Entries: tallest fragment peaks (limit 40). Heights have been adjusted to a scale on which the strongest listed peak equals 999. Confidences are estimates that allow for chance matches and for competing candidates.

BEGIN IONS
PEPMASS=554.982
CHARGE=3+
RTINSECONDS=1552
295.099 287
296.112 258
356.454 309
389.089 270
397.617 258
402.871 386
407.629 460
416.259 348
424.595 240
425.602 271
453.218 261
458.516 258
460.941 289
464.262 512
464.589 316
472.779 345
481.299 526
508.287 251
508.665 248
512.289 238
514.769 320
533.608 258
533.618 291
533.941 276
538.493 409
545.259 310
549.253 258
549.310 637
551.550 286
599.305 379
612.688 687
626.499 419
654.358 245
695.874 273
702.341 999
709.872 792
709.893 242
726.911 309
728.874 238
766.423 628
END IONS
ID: SRLTEDPNHRVLLL, 60%
Fragment annotation: 481.299 y8++, 702.341 b6+, 709.872 b12++, 766.423 b13++, 472.779 y8-NH3++, 549.310 p-NH3+++

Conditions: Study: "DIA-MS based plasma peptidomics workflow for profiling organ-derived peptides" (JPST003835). The sample originates from Mus musculus. Conditions of this sample: material: liver; extract: endogenous peptide extract. Prep note: protease digestion skipped. The instrument in this experiment was timsTOF HT.